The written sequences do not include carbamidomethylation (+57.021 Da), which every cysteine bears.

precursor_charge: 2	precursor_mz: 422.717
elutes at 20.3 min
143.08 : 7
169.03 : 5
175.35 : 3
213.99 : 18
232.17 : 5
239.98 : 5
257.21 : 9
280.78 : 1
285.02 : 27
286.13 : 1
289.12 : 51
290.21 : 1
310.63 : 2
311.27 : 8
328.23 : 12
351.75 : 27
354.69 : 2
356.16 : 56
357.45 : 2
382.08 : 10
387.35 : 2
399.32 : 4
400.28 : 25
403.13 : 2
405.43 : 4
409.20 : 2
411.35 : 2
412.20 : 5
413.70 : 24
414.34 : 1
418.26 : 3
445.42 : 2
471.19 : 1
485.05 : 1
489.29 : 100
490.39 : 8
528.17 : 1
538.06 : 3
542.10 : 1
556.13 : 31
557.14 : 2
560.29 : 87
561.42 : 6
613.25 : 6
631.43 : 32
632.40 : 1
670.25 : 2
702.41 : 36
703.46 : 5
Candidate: AAAAAAEGGR
Est. probability: 0.99
Other candidates: none close
Monoisotopic mass: 843.4199 Da
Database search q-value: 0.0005
Species: Nephila pilipes
Stretches of unproven order: none
Annotation: 143.08 = b2, 213.99 = b3, 232.17 = y2, 257.21 = a4, 285.02 = b4, 289.12 = y3, 328.23 = a5, 351.75 = y8²⁺, 356.16 = b5, 387.35 = y9²⁺, 400.28 = y4-H2O, 413.70 = prec-H2O²⁺, 418.26 = y4, 489.29 = y5, 490.39 = y5 13C, 556.13 = b7, 557.14 = b7 13C, 560.29 = y6, 561.42 = y6 13C, 631.43 = y7, 632.40 = y7 13C, 670.25 = b9, 702.41 = y8, 703.46 = y8 13C

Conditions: The origin of the sample is Nephila pilipes. Proteins were subjected to digestion with trypsin. Instrument: LTQ Orbitrap. Fragment tolerance: 0.5 m/z.